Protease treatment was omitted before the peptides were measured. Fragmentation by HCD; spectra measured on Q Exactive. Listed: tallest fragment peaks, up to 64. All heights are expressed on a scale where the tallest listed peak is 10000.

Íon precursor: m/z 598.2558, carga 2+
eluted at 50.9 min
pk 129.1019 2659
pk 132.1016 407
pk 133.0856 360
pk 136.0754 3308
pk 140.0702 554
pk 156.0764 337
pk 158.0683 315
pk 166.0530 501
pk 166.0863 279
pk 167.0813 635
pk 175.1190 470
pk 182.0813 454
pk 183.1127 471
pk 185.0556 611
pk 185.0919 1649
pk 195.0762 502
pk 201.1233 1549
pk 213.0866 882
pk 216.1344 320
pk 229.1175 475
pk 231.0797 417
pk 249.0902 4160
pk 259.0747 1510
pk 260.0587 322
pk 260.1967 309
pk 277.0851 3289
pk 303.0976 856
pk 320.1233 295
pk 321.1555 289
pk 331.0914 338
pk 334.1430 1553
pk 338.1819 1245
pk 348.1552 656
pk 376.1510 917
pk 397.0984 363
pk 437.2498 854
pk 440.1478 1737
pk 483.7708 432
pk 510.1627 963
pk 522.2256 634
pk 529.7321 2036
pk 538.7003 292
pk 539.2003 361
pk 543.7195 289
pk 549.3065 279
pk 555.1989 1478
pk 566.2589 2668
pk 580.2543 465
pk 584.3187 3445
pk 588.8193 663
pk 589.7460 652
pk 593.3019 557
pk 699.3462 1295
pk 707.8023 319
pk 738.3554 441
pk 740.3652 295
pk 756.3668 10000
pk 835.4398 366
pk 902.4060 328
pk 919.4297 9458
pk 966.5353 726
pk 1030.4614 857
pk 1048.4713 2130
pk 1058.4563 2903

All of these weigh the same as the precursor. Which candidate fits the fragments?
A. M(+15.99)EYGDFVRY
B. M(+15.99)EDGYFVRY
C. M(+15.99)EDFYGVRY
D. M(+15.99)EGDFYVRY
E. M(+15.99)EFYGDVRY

A, sequence M(+15.99)EYGDFVRY.

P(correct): 99%
Labelled peaks: {"y1": 182.0813, "y2": 338.1819, "y3": 437.2498, "y4": 584.3187, "y5": 699.3462, "y6": 756.3668, "y7": 919.4297, "y8": 1048.4713, "b2": 277.0851, "b3": 440.1478, "y2-NH3": 321.1555, "y6-H2O": 738.3554, "y7-NH3": 902.4060, "y8-H2O": 1030.4614, "b2-CH4SO": 213.0866, "b2-H2O": 259.0747, "b3-CH4SO": 376.1510, "a2": 249.0902, "prec-CH4SO++": 566.2589, "prec-NH3++": 589.7460, "int. GDF": 320.1233, "Y immonium": 136.0754}